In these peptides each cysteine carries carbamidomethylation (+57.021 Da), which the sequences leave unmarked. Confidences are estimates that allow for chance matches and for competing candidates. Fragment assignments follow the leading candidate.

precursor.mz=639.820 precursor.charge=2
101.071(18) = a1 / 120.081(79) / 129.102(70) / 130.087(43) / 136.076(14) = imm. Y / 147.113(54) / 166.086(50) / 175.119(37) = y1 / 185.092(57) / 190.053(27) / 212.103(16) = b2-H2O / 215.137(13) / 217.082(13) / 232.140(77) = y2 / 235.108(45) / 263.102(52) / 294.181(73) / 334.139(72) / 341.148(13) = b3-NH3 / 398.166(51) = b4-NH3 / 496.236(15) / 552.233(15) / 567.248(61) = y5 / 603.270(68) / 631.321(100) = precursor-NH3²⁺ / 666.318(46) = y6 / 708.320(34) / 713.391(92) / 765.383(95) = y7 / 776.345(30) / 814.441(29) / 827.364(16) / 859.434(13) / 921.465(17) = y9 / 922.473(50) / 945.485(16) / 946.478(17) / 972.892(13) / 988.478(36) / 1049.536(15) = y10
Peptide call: QTQGVVVGYDGR [probable, 90%]
Modifications: none | Elemental formula: C54H87N17O19 | Monoisotopic mass: 1277.6364 Da | Share of listed intensity explained: 34% | Backbone bonds with an ion: 7 of 11

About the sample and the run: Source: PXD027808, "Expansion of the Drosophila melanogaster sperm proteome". Organism: Drosophila melanogaster. Conditions of this sample: strain: w1118; material: sperm from seminal vesicles; time: 7 days old; medium: cornmeal medium. The peptides come from proteins digested with trypsin. Run on Q Exactive.